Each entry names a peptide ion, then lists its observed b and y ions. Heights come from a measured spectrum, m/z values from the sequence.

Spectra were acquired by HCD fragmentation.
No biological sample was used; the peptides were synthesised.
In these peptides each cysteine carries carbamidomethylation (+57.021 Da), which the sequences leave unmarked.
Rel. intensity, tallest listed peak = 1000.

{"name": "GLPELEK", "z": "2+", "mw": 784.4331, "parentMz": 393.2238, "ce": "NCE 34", "mz": [147.113, 171.113, 276.155, 308.171, 389.239, 518.282, 615.335], "intensity": [528, 294, 405, 973, 738, 583, 1000], "label": ["y1", "b2", "y2", "y5++", "y3", "y4", "y5"]}

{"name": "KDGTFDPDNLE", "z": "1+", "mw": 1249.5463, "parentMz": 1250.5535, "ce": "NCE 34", "mz": [244.129, 261.145, 301.151, 402.198, 549.267, 587.267, 664.294, 702.294, 761.346, 849.362, 876.373, 990.416, 1007.432, 1103.500], "intensity": [85, 9, 28, 32, 111, 267, 1000, 70, 16, 7, 147, 63, 10, 85], "label": ["b2", "y2", "b3", "b4", "b5", "y5", "b6", "y6", "b7", "y7", "b8", "b9", "y9", "b10"]}

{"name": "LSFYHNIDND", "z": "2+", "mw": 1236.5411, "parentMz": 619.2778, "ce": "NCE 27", "mz": [134.045, 201.123, 248.088, 363.115, 495.738, 762.357, 875.441, 990.468, 1037.432, 1124.464], "intensity": [891, 992, 733, 280, 269, 439, 491, 1000, 339, 508], "label": ["y1", "b2", "y2", "y3", "b8++", "b6", "b7", "b8", "y8", "y9"]}

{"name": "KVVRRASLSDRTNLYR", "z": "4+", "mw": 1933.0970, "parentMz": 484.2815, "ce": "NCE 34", "mz": [175.119, 320.224, 338.182, 411.733, 423.590, 451.266, 457.272, 495.287, 512.762, 532.981, 556.830, 565.309, 569.304, 569.652, 587.336, 602.675, 612.820, 648.339, 666.357, 798.968], "intensity": [713, 185, 405, 799, 341, 384, 76, 375, 236, 316, 1000, 412, 198, 274, 444, 258, 283, 421, 301, 54], "label": ["y1", "b5++", "y2", "y6++", "b11+++", "y3", "b12+++", "b13+++", "y8++", "b14+++", "b10++", "y4", "y9++", "y14+++", "b15+++", "y15+++", "y10++", "y11++", "y5", "b14++"]}

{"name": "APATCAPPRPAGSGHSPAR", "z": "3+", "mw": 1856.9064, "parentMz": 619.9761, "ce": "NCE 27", "mz": [169.097, 240.134, 341.182, 501.213, 572.250, 643.839, 679.358, 759.373, 809.897, 845.416], "intensity": [263, 140, 113, 65, 164, 1000, 480, 564, 717, 669], "label": ["b2", "b3", "b4", "b5", "b6", "y13++", "y14++", "y15++", "y16++", "y17++"]}

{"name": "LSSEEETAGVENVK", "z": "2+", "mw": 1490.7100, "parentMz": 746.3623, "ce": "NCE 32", "mz": [147.113, 201.123, 246.181, 360.224, 489.267, 588.335, 645.357, 716.394, 817.441, 946.484, 1075.527, 1204.569, 1291.601, 1378.633], "intensity": [423, 477, 160, 316, 538, 177, 1000, 725, 928, 719, 768, 189, 413, 199], "label": ["y1", "b2", "y2", "y3", "y4", "y5", "y6", "y7", "y8", "y9", "y10", "y11", "y12", "y13"]}

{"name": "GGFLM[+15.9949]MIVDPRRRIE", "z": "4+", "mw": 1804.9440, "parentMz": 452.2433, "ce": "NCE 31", "mz": [115.050, 148.060, 262.119, 276.172, 375.203, 385.232, 413.754, 417.246, 428.912, 471.267, 477.923, 515.618, 515.943, 520.802, 522.238, 564.641, 577.344, 642.864, 653.279, 716.382, 772.924], "intensity": [37, 20, 57, 656, 8, 16, 1000, 9, 49, 19, 133, 149, 128, 113, 8, 18, 143, 302, 9, 118, 19], "label": ["b2", "y1", "b3", "y6+++", "b4", "y9+++", "y6++", "y3", "y10+++", "y7++", "y11+++", "y12+++", "b13+++", "y8++", "b5", "y13+++", "y9++", "y10++", "b6", "y11++", "y12++"]}